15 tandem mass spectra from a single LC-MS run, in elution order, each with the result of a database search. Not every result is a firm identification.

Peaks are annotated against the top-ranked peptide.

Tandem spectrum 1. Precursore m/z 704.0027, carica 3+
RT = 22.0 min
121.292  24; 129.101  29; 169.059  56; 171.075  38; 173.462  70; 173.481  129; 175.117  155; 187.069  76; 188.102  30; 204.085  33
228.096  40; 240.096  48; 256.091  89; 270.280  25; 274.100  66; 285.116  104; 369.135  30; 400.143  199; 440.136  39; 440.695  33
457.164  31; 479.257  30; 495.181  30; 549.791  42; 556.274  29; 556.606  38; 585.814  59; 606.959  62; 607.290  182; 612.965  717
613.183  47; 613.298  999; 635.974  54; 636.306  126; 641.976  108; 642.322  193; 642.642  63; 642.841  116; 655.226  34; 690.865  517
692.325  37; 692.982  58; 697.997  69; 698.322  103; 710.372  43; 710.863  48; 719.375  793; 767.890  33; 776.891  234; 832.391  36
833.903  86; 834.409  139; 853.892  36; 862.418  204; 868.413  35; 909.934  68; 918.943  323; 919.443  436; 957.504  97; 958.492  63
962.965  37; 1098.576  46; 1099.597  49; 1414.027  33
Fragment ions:
ion	m/z
y1 +R	175.117
y10	957.504
y10 2+	479.257
y12 2+ +GR	585.814
y14 2+ +PP(ox)	690.865
y15 2+ +G	719.375
y16 2+ +D	776.891
y17 2+ +N	833.903
y18 2+ +G	862.418
y19 2+ +P(ox)	918.943
y19 3+	612.965
y20 3+ +S	641.976
b2 +EG	187.069
b3 +S	274.100
y15-H2O 2+	710.372
y15-NH3 2+	710.863
y16-H2O 2+	767.890
y19-H2O 2+	909.934
b2-H2O	169.059
b3-H2O	256.091
b4-H2O	369.135
b7-H2O	655.226
parent-H2O 3+	697.997
parent-NH3 3+	698.322
int(P(ox)G)	171.075
int(P(ox)GN)	285.116
int(P(ox)GND)	400.143
int(P(ox)GNDG)	457.164
y19 3+ isotope	613.298
y17 2+ isotope	834.409
y19 2+ isotope	919.443
Suggested sequence: EGSP(ox)GNDGPP(ox)GRP(ox)GAAGLKGDR
Match probability: 0.35
Other possibilities: none

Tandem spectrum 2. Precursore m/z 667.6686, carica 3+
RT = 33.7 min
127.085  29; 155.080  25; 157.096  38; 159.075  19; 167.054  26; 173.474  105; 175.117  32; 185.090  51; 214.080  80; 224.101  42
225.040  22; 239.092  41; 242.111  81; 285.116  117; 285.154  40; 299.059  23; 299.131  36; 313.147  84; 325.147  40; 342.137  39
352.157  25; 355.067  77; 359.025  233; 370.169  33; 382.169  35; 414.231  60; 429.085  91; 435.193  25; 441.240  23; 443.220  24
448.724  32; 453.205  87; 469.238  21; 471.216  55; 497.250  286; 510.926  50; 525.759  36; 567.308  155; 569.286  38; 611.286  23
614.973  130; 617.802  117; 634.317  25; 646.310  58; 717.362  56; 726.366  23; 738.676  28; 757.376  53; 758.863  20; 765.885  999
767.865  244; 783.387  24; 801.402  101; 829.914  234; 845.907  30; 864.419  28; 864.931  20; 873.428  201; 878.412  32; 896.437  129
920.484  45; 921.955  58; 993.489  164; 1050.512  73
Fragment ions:
ion	m/z
y1 +R	175.117
y10	920.484
y12 2+ +GR	567.308
y15 2+ +GQD	717.362
y16 2+ +P	765.885
y17 2+ +A	801.402
y18 2+ +G	829.914
y19 2+ +S	873.428
y20 2+ +P	921.955
y20 3+	614.973
b2 +TG	159.075
b6	471.216
b20 2+	878.412
y16-NH3 2+	757.376
y19-H2O 2+	864.419
b4-H2O	325.147
b5-H2O	382.169
b6-H2O	453.205
a6	443.220
int(GP-CO)	127.085
int(GP)	155.080
int(VG)	157.096
int(PS)	185.090
int(GPS-H2O)	224.101
int(GPS)	242.111
int(GPSG)	299.131
int(PSGA)	313.147
int(PGQDGR)	611.286
Suggested sequence: TGPSGAPGQDGRP(ox)GPPGPVGAR
Match probability: 0.20
Other possibilities: TGPSGAPGQDGRPGPP(ox)GPVGAR (0.20)

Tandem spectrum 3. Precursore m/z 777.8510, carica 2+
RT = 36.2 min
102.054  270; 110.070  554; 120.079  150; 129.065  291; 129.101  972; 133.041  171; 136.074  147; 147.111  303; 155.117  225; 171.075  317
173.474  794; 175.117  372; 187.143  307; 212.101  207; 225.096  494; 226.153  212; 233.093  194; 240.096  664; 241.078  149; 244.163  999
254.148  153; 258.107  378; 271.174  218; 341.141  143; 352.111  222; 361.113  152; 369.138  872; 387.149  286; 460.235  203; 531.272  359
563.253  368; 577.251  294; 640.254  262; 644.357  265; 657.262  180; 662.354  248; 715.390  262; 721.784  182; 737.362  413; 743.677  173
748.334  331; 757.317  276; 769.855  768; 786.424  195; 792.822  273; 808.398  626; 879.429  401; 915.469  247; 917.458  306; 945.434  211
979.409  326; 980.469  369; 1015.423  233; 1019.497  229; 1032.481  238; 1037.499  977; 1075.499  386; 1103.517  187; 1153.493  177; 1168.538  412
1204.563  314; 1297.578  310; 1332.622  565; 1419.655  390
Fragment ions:
ion	m/z
y1 +K	147.111
y7	737.362
y8 +A	808.398
y9 +A	879.429
y10 +T	980.469
y11 +G	1037.499
y12 +M	1168.538
y13 +E	1297.578
b2 +EQ	258.107
b3 +E	387.149
y1-H2O	129.101
y11-H2O	1019.497
b2-H2O	240.096
b2-NH3	241.078
b3-H2O	369.138
a1	102.054
Suggested sequence: EQEMGTAASSSSLEK
Match probability: 0.99
Other possibilities: none

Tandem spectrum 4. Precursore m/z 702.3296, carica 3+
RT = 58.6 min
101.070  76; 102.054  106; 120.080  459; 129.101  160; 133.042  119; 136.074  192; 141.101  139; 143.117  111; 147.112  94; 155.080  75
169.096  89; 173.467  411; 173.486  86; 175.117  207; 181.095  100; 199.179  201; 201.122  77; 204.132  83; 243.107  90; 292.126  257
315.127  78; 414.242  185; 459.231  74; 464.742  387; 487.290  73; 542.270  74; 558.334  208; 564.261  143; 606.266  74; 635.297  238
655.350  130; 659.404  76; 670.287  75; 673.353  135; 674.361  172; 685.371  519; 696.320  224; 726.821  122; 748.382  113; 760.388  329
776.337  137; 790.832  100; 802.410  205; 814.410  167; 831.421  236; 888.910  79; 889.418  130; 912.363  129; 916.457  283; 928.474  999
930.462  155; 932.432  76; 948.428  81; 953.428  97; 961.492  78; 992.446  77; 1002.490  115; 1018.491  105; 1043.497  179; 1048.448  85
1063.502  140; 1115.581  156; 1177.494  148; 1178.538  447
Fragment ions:
ion	m/z
y1 +K	147.112
y2 +G	204.132
y6	564.261
y7 +A	635.297
y8 +L	748.382
y10 +DE	992.446
y11 +A	1063.502
y17 2+	888.910
y18 2+ +E	953.428
y1-H2O	129.101
b8-NH3	912.363
b11-NH3 2+	606.266
b12-H2O 2+	670.287
b13-H2O 2+	726.821
a1	101.070
parent-H2O 3+	696.320
imm. E	102.054
y17 2+ isotope	889.418
Suggested sequence: QAEAERDELADELASN(deam)ASGK
Match probability: 0.80
Other possibilities: none

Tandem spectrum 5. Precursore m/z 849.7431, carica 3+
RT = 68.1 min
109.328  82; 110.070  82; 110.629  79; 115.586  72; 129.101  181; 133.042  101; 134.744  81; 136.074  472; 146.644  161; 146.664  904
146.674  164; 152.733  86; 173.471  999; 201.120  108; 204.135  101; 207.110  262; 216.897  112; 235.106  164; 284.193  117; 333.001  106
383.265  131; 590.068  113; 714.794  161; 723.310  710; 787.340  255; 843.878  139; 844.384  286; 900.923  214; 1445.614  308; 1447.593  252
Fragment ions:
ion	m/z
y12	1445.614
y12 2+	723.310
y14 2+ +GA	787.340
y15 2+ +L	843.878
b2 +YA	235.106
y1-H2O	129.101
y12-NH3 2+	714.794
a2	207.110
int(ILG)	284.193
int(GLVI)	383.265
imm. H	110.070
imm. C(cam)	133.042
imm. Y	136.074
y15 2+ isotope	844.384
Suggested sequence: YADQGLVILGAPC(cam)NQFGHQENSK at M+1
Match probability: 0.60
Other possibilities: none

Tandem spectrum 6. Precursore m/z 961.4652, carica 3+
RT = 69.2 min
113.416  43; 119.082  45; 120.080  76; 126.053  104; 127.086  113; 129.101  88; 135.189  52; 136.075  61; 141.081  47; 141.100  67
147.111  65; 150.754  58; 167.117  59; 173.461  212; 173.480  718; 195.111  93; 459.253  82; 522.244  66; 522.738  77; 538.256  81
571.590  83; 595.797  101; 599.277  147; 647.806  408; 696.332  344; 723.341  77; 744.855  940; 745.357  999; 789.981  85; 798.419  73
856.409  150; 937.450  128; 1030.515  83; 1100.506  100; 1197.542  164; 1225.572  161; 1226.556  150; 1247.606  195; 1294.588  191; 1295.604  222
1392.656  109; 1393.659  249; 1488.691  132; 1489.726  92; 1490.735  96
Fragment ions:
ion	m/z
y1 +K	147.111
y9 2+	522.244
y10 +G	1100.506
y11 +P	1197.542
y11 2+	599.277
y12 +P	1294.588
y12 2+	647.806
y13 2+ +P	696.332
y14 +P	1488.691
y14 2+	744.855
b11	856.409
b16	1225.572
b18 +PA	1393.659
b19 +P	1490.735
y1-H2O	129.101
int(PP-CO)	167.117
int(PP)	195.111
imm. F	120.080
y14 2+ isotope	745.357
Suggested sequence: TGPVASASGGAPSGGAPAPPPPGPPPPMDFDK at M+1
Match probability: 0.90
Other possibilities: none

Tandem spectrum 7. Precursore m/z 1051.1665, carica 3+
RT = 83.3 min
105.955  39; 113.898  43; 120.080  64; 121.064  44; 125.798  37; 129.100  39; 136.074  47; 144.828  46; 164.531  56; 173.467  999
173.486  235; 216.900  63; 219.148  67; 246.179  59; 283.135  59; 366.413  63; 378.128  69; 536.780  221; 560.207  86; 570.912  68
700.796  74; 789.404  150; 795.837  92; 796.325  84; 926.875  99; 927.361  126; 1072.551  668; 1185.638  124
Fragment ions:
ion	m/z
y2 +VK	246.179
y10	1072.551
y10 2+	536.780
y11 +I	1185.638
b5	560.207
b16 2+	926.875
y1-H2O	129.100
int(PNA)	283.135
int(DFD)	378.128
imm. F	120.080
Suggested sequence: C(cam)DANVISDKEEDVDFDIIPNANDTITVK at M+1
Match probability: 0.60
Other possibilities: none

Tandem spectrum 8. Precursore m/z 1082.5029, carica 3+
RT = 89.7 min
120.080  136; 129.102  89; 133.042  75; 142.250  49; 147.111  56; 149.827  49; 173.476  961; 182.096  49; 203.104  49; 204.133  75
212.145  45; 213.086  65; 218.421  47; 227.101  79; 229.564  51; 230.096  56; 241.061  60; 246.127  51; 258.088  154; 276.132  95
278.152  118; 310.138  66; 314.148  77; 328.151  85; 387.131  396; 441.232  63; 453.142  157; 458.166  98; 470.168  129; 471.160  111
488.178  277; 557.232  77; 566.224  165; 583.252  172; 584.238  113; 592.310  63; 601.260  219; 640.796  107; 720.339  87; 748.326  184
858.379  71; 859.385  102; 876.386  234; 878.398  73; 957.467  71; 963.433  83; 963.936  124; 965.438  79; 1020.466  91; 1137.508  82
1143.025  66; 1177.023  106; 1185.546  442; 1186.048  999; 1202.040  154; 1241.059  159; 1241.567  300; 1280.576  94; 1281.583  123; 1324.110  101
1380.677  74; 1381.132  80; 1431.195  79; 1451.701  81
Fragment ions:
ion	m/z
y1 +K	147.111
y2 +M	278.152
y5 +NSI	592.310
y8 +TTY	957.467
y10 +H(cam)E	1280.576
y10 2+	640.796
y17 2+	963.433
y21 2+	1185.546
b2 +C(cam)P	258.088
b3 +E	387.131
b4 +T	488.178
b5 +L	601.260
b6 +F	748.326
b7 +Q	876.386
y1-H2O	129.102
y22-NH3 2+	1241.059
b4-H2O	470.168
b5-H2O	583.252
b7-H2O	858.379
a1	133.042
a2	230.096
int(PET-H2O)	310.138
int(PET)	328.151
int(PETL)	441.232
imm. F	120.080
y17 2+ isotope	963.936
y21 2+ isotope	1186.048
y22-NH3 2+ isotope	1241.567
y10 isotope	1281.583
Suggested sequence: C(cam)PETLFQPSFIGMESAGIH(cam)ETTYNSIMK
Match probability: 0.30
Other possibilities: C(cam)PETLFQPSFIGMESAGIHE(cam)TTYNSIMK (0.05)

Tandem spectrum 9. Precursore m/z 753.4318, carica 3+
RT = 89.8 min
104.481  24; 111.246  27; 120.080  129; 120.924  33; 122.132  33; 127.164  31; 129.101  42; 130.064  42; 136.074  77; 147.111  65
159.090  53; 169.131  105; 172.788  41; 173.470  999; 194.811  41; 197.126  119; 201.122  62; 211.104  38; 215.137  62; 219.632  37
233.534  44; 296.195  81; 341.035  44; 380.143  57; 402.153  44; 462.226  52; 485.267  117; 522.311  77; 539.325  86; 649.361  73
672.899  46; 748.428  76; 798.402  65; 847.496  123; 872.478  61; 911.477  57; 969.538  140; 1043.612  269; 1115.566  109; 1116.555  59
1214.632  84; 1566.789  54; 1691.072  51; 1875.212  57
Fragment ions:
ion	m/z
y1 +K	147.111
y6	649.361
y7 +V	748.428
y8 +V	847.496
y10 +PV	1043.612
y10 2+	522.311
b4	485.267
b7 +NAQ	798.402
b8 +L	911.477
b10 +FG	1115.566
b11 +V	1214.632
y1-H2O	129.101
y4-NH3	462.226
b2-H2O 2+	120.080
int(VPV)	296.195
Suggested sequence: KQVENAQLFGVPVVVAVNAFK at M+1
Match probability: 0.90
Other possibilities: none

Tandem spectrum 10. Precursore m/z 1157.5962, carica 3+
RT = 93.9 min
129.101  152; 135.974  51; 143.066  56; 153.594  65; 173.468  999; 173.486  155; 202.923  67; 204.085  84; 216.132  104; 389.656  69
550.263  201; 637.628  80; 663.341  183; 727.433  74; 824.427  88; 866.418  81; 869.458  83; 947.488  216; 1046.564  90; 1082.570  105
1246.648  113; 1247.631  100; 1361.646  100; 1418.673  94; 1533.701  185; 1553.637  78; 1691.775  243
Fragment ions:
ion	m/z
y5	550.263
y6 +I	663.341
y9 +GNI	947.488
y10 +V	1046.564
y12 +AE	1246.648
y13 +D	1361.646
y14 +G	1418.673
y15 +N(deam)	1533.701
y17 +SA	1691.775
b7	727.433
b10 +PEE	1082.570
y1-H2O	129.101
int(SK)	216.132
Suggested sequence: LSKPVTTPEEIAQVATISAN(deam)GDAEVGNIISNAMK at M+1
Match probability: 0.90
Other possibilities: none

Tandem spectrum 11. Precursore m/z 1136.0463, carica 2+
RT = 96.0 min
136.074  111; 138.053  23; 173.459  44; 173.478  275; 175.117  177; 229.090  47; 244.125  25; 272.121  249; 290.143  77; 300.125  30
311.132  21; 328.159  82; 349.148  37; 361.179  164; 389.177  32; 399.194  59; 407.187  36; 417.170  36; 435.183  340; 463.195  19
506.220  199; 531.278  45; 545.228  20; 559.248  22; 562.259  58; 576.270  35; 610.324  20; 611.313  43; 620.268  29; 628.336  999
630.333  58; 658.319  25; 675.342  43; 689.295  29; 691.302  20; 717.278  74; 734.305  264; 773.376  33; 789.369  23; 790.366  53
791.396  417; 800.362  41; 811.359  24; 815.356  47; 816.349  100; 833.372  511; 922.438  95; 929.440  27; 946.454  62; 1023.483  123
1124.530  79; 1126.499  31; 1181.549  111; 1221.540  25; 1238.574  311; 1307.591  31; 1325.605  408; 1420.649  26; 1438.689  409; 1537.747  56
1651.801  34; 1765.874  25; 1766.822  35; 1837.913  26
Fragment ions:
ion	m/z
y1 +R	175.117
y2 +D	290.143
y3 +A	361.179
y5 +GI	531.278
y6 +P	628.336
y7 +Y	791.396
y8 +M	922.438
y9 +T	1023.483
y10 +T	1124.530
y11 +G	1181.549
y12 +G	1238.574
y13 +S	1325.605
y14 +L	1438.689
y15 +V	1537.747
y16 +N	1651.801
b2 +(carb)-DL	272.121
b3 +Y	435.183
b4 +A	506.220
b5 +N	620.268
b6 +N	734.305
b7 +V	833.372
b8 +L	946.454
y6-H2O	610.324
y6-NH3	611.313
y12-NH3	1221.540
y13-H2O	1307.591
b3-H2O	417.170
b6-NH3	717.278
b7-H2O	815.356
b7-NH3	816.349
a2	244.125
a3	407.187
int(NN)	229.090
int(ANN)	300.125
int(NNV)	328.159
int(YAN)	349.148
int(ANNV)	399.194
imm. Y	136.074
Suggested sequence: (carb)-DLYANNVLSGGTTMYPGIADR
Match probability: 0.65
Other possibilities: none

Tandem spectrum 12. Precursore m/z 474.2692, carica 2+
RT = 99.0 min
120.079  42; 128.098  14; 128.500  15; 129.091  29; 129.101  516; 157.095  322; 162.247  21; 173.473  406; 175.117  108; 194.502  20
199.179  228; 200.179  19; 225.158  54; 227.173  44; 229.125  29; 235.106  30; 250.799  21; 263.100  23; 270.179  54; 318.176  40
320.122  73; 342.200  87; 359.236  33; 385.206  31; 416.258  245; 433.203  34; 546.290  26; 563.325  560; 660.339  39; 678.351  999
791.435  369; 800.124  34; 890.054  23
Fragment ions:
ion	m/z
y1 +R	175.117
y3 +LA	359.236
y4 +G	416.258
y5 +F	563.325
y6 +D	678.351
y7 +I	791.435
b1 +(carb)-L	157.095
b2 +I	270.179
b3 +D	385.206
y2-NH3	229.125
y6-H2O	660.339
a1	129.101
int(DF-CO)	235.106
int(DF)	263.100
int(FGL)	318.176
int(DFG)	320.122
int(IDFG)	433.203
imm. F	120.079
Suggested sequence: (carb)-LIDFGLAR
Match probability: 0.85
Other possibilities: none

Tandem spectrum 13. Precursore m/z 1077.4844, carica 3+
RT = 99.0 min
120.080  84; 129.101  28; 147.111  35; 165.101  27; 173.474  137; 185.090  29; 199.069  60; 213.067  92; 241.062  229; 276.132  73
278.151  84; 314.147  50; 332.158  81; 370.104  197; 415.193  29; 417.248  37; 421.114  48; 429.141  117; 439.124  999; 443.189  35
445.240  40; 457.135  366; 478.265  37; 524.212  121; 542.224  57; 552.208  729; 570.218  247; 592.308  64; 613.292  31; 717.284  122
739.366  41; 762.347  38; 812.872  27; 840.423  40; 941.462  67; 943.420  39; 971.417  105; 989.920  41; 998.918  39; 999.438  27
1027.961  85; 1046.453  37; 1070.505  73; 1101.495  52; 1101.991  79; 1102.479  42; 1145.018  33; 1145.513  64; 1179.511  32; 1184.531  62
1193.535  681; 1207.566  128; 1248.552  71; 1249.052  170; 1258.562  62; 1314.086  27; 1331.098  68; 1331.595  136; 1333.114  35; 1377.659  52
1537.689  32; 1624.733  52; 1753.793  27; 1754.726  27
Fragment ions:
ion	m/z
y1 +K	147.111
y2 +M	278.151
y4 +SI	478.265
y5 +N	592.308
y6 +F	739.366
y7 +T	840.423
y8 +T	941.462
y9 +E	1070.505
y10 +H	1207.566
y12 +GI	1377.659
y13 +C(cam)	1537.689
y14 +S	1624.733
y14 2+	812.872
y17 2+ +GME	971.417
y18 2+ +L	1027.961
y19 2+ +F	1101.495
y20 2+ +S	1145.018
y21 2+ +P	1193.535
y23 2+ +FQ	1331.098
b2 +C(pyrocam)P	241.062
b3 +E	370.104
b4 +S	457.135
b5 +L	570.218
b6 +F	717.284
y1-H2O	129.101
y21-H2O 2+	1184.531
y22-H2O 2+	1248.552
y22-NH3 2+	1249.052
b4-H2O	439.124
b5-H2O	552.208
a2	213.067
a4	429.141
a5	542.224
int(PS)	185.090
int(FQ)	276.132
int(PSF-H2O)	314.147
int(PSF)	332.158
int(PSFL)	445.240
imm. F	120.080
y19 2+ isotope	1101.991
y20 2+ isotope	1145.513
y23 2+ isotope	1331.595
Suggested sequence: C(pyrocam)PESLFQPSFLGMESC(cam)GIHETTFNSIMK
Match probability: 0.75
Other possibilities: none

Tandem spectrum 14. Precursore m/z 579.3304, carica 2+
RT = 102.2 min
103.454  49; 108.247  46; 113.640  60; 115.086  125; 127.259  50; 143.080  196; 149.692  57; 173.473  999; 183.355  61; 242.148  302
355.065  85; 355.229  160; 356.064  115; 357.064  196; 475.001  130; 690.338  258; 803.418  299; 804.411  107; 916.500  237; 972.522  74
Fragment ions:
ion	m/z
y6	690.338
y7 +L	803.418
y8 +L	916.500
b1 +(carb)-V	143.080
b2 +V	242.148
b3 +L	355.229
a1	115.086
Suggested sequence: (carb)-VVLLEDLASR
Match probability: 0.40
Other possibilities: none

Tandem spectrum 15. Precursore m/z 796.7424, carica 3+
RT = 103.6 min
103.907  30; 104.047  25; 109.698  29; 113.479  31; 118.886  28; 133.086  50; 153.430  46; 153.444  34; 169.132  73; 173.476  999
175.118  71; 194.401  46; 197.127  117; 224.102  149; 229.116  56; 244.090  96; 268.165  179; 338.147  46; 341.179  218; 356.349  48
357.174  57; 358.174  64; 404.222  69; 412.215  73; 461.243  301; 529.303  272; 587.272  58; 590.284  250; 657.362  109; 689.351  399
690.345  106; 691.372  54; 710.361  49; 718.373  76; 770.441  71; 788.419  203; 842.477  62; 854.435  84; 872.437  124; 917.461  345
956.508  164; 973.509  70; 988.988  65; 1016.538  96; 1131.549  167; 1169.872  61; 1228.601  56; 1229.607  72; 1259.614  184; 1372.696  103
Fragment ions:
ion	m/z
y1 +R	175.118
y4 +SAA	404.222
y5 +G	461.243
y6 +E	590.284
y7 +V	689.351
y8 +V	788.419
y9 +E	917.461
y10 +V	1016.538
y11 +D	1131.549
y12 +Q	1259.614
y13 +I	1372.696
y19 2+	988.988
b3 +(carb)-TPV	341.179
b4 +A	412.215
b2-H2O	224.102
int(PV-CO)	169.132
int(PV)	197.127
int(VE)	229.116
int(QD)	244.090
int(PVA)	268.165
int(IQD)	357.174
Suggested sequence: (carb)-TPVAPSFSSVIQDVEVVEGSAAR
Match probability: 0.90
Other possibilities: none

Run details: Organism: Labeo rohita. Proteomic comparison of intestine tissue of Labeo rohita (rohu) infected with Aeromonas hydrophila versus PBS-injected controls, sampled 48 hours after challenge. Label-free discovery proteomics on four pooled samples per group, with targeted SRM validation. Experimental condition: material: intestine tissue; treatment: vehicle (PBS injection); time: 48 hours post infection. Cleavage enzyme: trypsin. Acquisition: HCD on Orbitrap Fusion.